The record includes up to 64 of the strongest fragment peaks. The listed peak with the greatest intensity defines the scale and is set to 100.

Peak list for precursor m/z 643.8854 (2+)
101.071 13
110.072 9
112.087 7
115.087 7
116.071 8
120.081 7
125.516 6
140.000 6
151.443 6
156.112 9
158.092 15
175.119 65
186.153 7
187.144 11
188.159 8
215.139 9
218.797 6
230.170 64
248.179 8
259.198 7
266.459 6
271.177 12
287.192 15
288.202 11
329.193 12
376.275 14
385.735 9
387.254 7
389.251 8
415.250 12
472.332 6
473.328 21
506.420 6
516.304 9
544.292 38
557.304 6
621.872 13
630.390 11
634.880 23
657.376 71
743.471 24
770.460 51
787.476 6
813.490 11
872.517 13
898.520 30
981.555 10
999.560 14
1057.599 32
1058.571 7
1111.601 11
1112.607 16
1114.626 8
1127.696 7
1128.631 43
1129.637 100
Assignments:
175.119,y1 +R
288.202,y2 +L
389.251,y3 +T
630.390,y5 +LQ
743.471,y6 +L
872.517,y7 +E
287.192,b1 +(+229.16)-G
415.250,b2 +Q
544.292,b3 +E
657.376,b4 +L
770.460,b5 +L
898.520,b6 +Q
999.560,b7 +T
158.092,y1-NH3
271.177,y2-NH3
981.555,b7-H2O
259.198,a1
387.254,a2
634.880,precursor-H2O(2+)
187.144,internal TL-CO
215.139,internal TL
101.071,immonium Q
112.087,immonium R-NH3
230.170,intact tag
Sequences that fit:
* (+229.16)-GQELLQTLR (near certain, 99%)
PTMs: a TMT 6/10/11-plex tag on the N-terminus
Precursor mass error: +0.4 ppm
Explained intensity: 56%
Bonds covered: 8 of 8
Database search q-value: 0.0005
Protein match: Secernin-2 (SCRN2, A0A8V0ZU99)
Residues the ladder does not order: none

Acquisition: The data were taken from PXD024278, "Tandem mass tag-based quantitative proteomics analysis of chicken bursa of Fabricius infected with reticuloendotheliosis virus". The sample is from Gallus gallus. Digestion: trypsin. MS2 spectra: HCD, acquired on Q Exactive Plus.